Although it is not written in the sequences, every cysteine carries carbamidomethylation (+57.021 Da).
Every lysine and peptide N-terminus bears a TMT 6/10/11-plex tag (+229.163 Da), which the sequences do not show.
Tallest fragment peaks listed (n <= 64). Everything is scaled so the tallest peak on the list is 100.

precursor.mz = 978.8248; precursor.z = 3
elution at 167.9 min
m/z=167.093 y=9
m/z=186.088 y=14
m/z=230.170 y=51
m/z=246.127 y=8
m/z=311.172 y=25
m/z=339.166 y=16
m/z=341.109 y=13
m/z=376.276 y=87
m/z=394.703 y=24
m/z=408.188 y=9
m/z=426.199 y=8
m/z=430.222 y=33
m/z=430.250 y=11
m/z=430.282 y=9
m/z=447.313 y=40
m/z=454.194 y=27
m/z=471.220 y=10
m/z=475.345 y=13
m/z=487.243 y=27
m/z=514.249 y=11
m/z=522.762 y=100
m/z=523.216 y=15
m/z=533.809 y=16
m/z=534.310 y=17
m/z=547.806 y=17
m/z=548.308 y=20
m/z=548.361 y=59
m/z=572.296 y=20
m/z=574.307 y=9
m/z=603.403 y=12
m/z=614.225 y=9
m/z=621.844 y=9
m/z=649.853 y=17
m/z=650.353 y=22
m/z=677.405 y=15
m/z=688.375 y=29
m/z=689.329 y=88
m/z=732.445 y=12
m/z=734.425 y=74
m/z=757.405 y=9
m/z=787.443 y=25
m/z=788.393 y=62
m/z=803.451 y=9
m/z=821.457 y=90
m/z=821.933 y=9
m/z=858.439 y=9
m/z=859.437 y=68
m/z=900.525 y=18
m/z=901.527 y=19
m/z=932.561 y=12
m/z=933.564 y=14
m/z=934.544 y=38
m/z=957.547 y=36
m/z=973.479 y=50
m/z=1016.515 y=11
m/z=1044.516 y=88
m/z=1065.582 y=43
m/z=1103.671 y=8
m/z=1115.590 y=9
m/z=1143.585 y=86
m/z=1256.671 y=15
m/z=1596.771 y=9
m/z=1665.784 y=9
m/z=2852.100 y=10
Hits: {"AEGSDVANAVLDGAD[Dehydrated]CIMLSGETAK": "toss-up", "AEGSDVANAVLD[Dehydrated]GADCIMLSGETAK": "toss-up"}
Observed mass: 2933.453 Da
Fragment ions for the first candidate: y1 376.276; y2 447.313; y3 548.361; y4 677.405; y5 734.425; y6 821.457; y7 934.544; y8 1065.582; b2 430.250; b4 574.307; b5 689.329; b6 788.393; b7 859.437; b8 973.479; b9 1044.516; b10 1143.585; b11 1256.671; b15 1596.771; y2-NH3 430.282; y6-H2O 803.451; a9 1016.515; a10 1115.590; int AN 186.088; int DGAD[Dehydrated] 341.109; intact tag 230.170

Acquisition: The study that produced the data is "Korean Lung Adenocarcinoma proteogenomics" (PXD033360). Source species: Homo sapiens. Conditions of this sample: material: lung tissue; clinical group: never-smoker lung adenocarcinoma without EGFR or ALK alteration; extract: tryptic peptides, high-pH reversed-phase fraction, global proteome; fraction: 24. Digestion: trypsin. Acquisition: HCD on Q Exactive.